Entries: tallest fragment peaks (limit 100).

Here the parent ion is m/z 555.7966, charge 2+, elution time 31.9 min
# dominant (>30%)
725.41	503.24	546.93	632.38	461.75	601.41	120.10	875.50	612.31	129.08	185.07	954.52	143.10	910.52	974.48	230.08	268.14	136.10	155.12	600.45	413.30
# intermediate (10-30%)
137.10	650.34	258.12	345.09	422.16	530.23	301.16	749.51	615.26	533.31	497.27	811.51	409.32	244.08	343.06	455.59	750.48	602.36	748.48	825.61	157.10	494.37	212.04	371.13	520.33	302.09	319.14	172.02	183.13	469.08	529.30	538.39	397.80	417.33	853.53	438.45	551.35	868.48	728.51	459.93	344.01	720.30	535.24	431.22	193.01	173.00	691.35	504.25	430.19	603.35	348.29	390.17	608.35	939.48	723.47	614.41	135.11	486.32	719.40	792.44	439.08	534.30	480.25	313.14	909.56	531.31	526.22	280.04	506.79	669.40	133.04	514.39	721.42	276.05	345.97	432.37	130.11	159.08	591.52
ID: GVTQIDNDLK(+8)
Match confidence: very high, 99%
Could also be: none found
Mods: a heavy SILAC label on K10; Formula: C40[13C]6H79N11[15N]2O18; Monoisotopic mass: 1109.5808 Da; Precursor error: -1.9 ppm; Source protein: V-type proton ATPase subunit C 1 (ATP6V1C1, P21283); Taxon: Homo sapiens; Order not shown by the fragments: G1-V2, N7-D8
Ion assignments: {"129.08": "a2", "155.12": "y1", "157.10": "b2", "230.08": "a3", "258.12": "b3", "268.14": "y2", "480.25": "y4-NH3", "497.27": "y4", "546.93": "parent-H2O++", "612.31": "y5", "614.41": "b6", "725.41": "y6", "853.53": "y7", "939.48": "b9-NH3", "954.52": "y8"}

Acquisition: The specimen is from Homo sapiens. Experimental condition: strain: HEK293 Flp-In T-REx; material: whole cell lysate; medium: SILAC DMEM high glucose with 10% dialyzed FBS; time: 72 h after siRNA transfection; silac mix: TRABD siRNA versus non-targeting siRNA. Protein digestion was performed with trypsin. Fragmentation was carried out by HCD, with Orbitrap Ascend as the instrument. MS2 resolution: low (0.5 m/z tolerance).